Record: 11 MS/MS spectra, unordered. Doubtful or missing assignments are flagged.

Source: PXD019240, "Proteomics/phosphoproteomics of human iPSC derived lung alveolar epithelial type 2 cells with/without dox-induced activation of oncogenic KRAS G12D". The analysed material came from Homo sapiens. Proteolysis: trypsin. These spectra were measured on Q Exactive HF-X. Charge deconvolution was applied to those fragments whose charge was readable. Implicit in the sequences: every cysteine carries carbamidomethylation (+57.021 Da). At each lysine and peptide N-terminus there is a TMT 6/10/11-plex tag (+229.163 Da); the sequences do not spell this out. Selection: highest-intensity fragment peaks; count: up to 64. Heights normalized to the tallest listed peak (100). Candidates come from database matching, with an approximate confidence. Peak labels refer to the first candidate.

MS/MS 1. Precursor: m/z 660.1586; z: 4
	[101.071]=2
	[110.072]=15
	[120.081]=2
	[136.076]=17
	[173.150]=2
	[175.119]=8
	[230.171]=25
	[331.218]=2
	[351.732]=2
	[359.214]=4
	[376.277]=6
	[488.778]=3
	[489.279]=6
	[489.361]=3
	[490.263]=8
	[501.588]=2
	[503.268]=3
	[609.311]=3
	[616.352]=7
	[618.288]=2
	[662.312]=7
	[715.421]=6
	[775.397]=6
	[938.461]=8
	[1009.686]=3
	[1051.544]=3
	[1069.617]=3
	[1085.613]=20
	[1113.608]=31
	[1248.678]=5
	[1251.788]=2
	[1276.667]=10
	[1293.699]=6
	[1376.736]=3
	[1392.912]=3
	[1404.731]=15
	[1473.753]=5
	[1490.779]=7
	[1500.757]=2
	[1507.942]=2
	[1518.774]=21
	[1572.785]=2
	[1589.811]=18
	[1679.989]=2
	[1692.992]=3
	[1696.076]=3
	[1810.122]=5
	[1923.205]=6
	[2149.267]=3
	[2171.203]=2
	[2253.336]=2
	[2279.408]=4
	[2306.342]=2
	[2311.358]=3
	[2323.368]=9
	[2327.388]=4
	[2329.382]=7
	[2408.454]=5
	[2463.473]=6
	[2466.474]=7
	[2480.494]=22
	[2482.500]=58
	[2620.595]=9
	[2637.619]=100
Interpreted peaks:
376.277: y1+
489.361: y2+
1009.686: y4+
1251.788: y6+
1696.076: y8+
1810.122: y9+
1923.205: y10+
2279.408: y14+
359.214: b1+
503.268: b3+
616.352: b4+
715.421: b5+
2149.267: b13+
331.218: a1+
2637.619: prec+
101.071: imm. Q
136.076: imm. Y
230.171: cleaved tag
What it could be:
#1 EGSLVINSKNQYKLK (high, 90%)
Calculated mass: 2636.6037 Da | Residues the ladder does not order: G2-S3, S8-K9, N10-Q11, Y12-K13

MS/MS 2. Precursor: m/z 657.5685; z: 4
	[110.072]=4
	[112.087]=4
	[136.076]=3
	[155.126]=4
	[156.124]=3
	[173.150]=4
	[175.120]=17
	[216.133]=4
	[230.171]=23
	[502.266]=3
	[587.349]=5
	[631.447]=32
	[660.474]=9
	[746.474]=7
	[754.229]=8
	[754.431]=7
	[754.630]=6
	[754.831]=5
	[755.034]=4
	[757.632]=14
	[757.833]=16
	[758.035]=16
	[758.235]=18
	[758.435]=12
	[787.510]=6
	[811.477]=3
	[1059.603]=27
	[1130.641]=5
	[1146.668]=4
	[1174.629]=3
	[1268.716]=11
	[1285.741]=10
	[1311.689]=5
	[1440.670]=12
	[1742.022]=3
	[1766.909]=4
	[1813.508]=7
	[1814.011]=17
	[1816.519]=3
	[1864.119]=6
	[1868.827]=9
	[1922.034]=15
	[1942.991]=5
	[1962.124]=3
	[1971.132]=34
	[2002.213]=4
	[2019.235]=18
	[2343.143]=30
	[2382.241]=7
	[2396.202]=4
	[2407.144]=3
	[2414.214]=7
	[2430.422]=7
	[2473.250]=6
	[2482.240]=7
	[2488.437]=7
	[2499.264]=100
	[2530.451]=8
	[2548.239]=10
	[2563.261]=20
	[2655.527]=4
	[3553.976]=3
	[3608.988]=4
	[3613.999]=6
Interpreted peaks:
175.120: y1+
631.447: y3+
746.474: y4+
1059.603: y7+
1174.629: y8+
1311.689: y9+
110.072: imm. H
112.087: imm. R-NH3
136.076: imm. Y
230.171: cleaved tag
What it could be:
#1 CM[+15.9949]M[+15.9949]AQYNRHDSPEDVKR (high, 90%)
Calculated mass: 2626.2456 Da | Residues the ladder does not order: C1-R8, S11-E13, V15-K16

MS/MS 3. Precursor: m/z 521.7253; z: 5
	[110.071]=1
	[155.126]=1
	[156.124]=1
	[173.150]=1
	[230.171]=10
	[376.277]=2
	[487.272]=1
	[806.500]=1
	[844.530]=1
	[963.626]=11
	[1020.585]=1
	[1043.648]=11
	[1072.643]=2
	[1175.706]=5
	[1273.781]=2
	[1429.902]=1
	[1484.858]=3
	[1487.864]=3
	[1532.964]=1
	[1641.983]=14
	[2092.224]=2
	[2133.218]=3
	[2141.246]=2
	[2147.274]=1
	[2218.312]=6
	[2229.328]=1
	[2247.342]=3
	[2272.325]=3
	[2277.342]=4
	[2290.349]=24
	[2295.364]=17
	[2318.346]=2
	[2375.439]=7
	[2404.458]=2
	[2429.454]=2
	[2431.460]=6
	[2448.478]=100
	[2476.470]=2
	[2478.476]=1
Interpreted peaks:
376.277: y1+
963.626: y4+
1175.706: y6+
1532.964: y7+
487.272: b3+
844.530: b4+
1072.643: b6+
1429.902: b7+
1641.983: b9+
2229.328: b12+
230.171: cleaved tag
What it could be:
#1 AGEKVEKPDTKEK (very high, 99%)
Calculated mass: 2603.5872 Da | Residues the ladder does not order: A1-E3, V5-E6, P8-D9, T10-E12

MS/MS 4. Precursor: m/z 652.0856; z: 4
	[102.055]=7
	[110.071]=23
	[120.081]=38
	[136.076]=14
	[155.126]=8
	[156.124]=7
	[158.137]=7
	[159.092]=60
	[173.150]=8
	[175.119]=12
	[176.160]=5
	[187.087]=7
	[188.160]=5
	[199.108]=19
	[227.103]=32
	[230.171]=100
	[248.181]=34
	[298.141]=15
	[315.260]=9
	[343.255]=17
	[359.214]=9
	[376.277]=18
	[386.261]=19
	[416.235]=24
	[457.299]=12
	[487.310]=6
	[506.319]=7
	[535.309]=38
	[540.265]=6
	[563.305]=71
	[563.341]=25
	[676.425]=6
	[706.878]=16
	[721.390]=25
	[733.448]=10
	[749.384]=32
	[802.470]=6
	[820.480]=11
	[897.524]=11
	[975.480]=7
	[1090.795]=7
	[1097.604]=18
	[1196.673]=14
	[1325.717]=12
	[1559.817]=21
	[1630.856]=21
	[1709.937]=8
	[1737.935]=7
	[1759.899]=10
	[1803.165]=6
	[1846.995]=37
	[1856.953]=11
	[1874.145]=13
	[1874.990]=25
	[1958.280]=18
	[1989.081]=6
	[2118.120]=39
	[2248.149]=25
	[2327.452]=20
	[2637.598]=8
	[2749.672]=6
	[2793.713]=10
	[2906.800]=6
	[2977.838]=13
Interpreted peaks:
175.119: y1+
540.265: y4+
897.524: y5+
1097.604: y7+
1196.673: y8+
1325.717: y9+
706.878: y10++
1559.817: y11+
1630.856: y12+
1759.899: y13+
1856.953: y14+
359.214: b1+
416.235: b2+
563.305: b3+
749.384: b4+
975.480: b6+
535.309: a3+
721.390: a4+
298.141: int(PEA)
102.055: imm. E
110.071: imm. H
120.081: imm. F
159.092: imm. W
230.171: cleaved tag
What it could be:
#1 EGFWPEAFSEVAEKHNNR (very high, 99%)
Calculated mass: 2604.3127 Da | Residues the ladder does not order: A12-E13, H15-N17

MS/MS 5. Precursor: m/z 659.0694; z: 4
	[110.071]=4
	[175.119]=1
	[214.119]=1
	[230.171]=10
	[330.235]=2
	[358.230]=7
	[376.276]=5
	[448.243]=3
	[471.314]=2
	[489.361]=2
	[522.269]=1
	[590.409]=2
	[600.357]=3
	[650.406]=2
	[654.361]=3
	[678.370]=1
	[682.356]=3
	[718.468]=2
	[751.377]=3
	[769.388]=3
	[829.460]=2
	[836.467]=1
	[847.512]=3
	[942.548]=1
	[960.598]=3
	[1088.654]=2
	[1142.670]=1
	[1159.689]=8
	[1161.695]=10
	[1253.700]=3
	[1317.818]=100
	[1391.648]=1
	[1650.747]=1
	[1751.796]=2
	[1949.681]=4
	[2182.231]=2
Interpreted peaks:
175.119: y1+
522.269: y4+
678.370: y5+
1391.648: y11+
1650.747: y13+
1751.796: y14+
448.243: b2+
682.356: b4+
769.388: b5+
751.377: b5-H2O+
654.361: a4+
110.071: imm. H
230.171: cleaved tag
What it could be:
#1 MSPHSLTCVTSSHWDRPYSR (high, 90%)
Calculated mass: 2632.2478 Da | Residues the ladder does not order: M1-S2, P3-H4, C8-V9, T10-D15, P17-S19

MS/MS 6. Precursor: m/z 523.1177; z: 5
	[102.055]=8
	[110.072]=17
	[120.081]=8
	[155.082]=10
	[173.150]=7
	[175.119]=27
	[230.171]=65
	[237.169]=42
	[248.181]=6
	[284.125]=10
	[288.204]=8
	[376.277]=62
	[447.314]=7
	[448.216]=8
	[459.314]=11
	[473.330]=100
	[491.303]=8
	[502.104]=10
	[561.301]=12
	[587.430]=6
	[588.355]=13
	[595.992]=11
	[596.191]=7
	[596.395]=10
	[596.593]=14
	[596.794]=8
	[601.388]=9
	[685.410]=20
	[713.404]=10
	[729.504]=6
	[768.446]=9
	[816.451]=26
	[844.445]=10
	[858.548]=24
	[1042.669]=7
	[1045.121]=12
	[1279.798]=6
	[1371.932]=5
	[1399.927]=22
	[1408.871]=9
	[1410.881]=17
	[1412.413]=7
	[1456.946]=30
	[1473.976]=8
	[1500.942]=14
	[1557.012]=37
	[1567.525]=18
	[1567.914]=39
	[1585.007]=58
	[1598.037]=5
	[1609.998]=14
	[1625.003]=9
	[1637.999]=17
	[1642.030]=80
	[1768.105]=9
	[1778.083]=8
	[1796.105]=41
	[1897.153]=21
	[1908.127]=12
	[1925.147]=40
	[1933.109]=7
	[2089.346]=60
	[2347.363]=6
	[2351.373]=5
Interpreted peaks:
376.277: y1+
473.330: y2+
237.169: y2++
588.355: y3+
587.430: b1+
729.504: b3+
858.548: b4+
1042.669: b6+
1399.927: b7+
1456.946: b8+
1585.007: b9+
1642.030: b10+
1796.105: b12+
1925.147: b13+
1625.003: b10-NH3+
1778.083: b12-H2O+
1908.127: b13-NH3+
1371.932: a7+
1557.012: a9+
1768.105: a12+
1897.153: a13+
155.082: int(GP)
284.125: int(PGE)
102.055: imm. E
230.171: cleaved tag
What it could be:
#1 KAAELAKGQGPGEVDPK (very high, 99%)
Calculated mass: 2610.5516 Da | Residues the ladder does not order: L5-A6, P11-G12

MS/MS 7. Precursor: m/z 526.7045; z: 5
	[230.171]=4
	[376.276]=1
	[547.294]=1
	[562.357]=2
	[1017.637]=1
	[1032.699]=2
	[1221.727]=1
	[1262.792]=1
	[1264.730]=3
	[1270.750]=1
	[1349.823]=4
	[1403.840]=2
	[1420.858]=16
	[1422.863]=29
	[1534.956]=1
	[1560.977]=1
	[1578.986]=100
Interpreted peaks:
376.276: y1+
230.171: cleaved tag
What it could be:
#1 HLSPYATLTVGDSSHKTK (low, 60%)
#2 DLMPPPDLATSPTKSPFK (very low, 5%)
Different peptides fit this precursor.

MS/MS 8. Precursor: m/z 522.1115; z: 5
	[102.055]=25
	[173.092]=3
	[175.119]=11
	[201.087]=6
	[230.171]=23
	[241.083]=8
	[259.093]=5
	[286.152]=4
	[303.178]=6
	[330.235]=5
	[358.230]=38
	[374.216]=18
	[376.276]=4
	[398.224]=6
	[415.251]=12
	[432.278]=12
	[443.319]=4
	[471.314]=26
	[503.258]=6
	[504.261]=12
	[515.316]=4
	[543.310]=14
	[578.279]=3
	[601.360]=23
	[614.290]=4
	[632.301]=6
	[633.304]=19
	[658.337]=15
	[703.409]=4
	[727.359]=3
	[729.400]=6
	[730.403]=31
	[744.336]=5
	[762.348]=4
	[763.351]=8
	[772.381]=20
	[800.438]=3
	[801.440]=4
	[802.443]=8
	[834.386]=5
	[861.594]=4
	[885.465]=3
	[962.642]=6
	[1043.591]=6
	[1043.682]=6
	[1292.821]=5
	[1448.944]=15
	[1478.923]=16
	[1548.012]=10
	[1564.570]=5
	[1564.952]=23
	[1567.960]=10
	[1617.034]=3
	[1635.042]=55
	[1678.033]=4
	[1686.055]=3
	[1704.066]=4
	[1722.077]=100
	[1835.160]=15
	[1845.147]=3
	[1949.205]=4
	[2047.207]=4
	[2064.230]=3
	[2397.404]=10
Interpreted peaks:
376.276: y1+
861.594: y3+
962.642: y4+
1448.944: y6+
1548.012: y7+
1635.042: y8+
1722.077: y9+
1835.160: y10+
1949.205: y11+
2064.230: y12+
358.230: b1+
415.251: b2+
543.310: b3+
658.337: b4+
772.381: b5+
885.465: b6+
1617.034: y8-H2O+
1704.066: y9-H2O+
2047.207: y12-NH3+
398.224: b2-NH3+
330.235: a1+
515.316: a3+
102.055: imm. E
230.171: cleaved tag
What it could be:
#1 QGQDNLSSVKETQKK (very high, 99%)
Calculated mass: 2605.5211 Da | Residues the ladder does not order: K10-E11, Q13-K14

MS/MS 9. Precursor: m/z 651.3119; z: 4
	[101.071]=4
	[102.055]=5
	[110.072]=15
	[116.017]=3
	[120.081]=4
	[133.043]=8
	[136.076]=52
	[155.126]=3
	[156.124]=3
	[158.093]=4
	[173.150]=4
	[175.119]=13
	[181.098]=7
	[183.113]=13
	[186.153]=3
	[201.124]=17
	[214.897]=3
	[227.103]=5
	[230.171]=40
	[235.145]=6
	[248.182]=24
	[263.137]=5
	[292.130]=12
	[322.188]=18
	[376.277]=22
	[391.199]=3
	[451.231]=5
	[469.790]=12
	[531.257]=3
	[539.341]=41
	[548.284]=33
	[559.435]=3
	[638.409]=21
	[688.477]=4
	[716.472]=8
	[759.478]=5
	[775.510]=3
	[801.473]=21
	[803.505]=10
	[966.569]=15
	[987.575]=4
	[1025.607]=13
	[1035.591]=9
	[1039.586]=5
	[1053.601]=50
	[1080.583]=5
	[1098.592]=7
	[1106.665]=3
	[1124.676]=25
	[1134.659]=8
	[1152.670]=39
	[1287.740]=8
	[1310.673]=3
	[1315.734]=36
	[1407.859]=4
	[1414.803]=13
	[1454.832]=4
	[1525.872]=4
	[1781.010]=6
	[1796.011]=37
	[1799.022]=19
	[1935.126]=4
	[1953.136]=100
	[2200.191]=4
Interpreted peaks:
175.119: y1+
322.188: y2+
451.231: y3+
548.284: y4+
158.093: y1-NH3+
531.257: y4-NH3+
101.071: imm. Q
102.055: imm. E
110.072: imm. H
120.081: imm. F
133.043: imm. C(cam)
136.076: imm. Y
230.171: cleaved tag
What it could be:
#1 EVYQYMHETITVNGCPEFR (low, 60%)

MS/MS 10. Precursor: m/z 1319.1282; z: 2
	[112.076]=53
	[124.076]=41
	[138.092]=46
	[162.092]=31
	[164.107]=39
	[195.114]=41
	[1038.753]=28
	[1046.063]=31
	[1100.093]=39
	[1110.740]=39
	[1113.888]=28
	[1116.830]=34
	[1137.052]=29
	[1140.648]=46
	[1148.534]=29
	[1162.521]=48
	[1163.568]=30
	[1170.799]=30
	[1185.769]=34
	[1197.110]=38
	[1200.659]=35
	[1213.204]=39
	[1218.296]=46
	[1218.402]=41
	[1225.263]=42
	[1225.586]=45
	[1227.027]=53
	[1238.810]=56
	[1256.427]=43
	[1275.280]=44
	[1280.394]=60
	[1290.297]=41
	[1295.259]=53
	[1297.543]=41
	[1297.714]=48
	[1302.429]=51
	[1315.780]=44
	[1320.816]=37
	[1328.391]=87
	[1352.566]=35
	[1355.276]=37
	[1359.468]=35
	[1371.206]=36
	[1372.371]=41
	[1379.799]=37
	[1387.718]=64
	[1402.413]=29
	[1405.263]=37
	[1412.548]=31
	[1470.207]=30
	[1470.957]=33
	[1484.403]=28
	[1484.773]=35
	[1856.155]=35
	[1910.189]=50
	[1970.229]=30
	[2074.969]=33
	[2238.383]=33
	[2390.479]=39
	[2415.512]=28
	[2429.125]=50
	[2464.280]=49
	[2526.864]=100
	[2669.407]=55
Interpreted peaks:
1387.718: b10+
What it could be:
#1 CLHIYSVLGDEETFENYYR (low, 60%)

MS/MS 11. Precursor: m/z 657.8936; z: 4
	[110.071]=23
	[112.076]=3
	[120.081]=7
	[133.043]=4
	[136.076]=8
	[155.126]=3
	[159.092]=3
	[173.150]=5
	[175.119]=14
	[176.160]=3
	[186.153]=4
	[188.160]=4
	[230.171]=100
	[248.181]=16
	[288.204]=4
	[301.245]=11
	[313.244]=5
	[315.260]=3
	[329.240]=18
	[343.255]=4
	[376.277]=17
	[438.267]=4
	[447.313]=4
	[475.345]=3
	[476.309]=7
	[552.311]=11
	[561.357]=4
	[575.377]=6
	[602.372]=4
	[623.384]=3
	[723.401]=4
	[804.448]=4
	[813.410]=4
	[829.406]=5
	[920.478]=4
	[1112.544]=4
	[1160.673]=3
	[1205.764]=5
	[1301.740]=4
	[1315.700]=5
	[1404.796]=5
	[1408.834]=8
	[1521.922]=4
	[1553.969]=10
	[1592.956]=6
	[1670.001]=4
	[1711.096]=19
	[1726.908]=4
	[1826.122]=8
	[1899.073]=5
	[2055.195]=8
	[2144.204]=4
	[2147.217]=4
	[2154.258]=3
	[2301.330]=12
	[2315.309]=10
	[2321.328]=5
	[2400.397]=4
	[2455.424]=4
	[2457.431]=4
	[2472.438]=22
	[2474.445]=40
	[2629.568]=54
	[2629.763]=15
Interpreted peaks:
376.277: y1+
475.345: y2+
1205.764: y7+
329.240: b1+
476.309: b2+
575.377: b3+
804.448: b6+
301.245: a1+
120.081: imm. F
230.171: cleaved tag
What it could be:
#1 VFVGGDDFKSGQTKVK (high, 90%)
Calculated mass: 2627.5458 Da | Residues the ladder does not order: G4-D6, D7-K9, S10-K14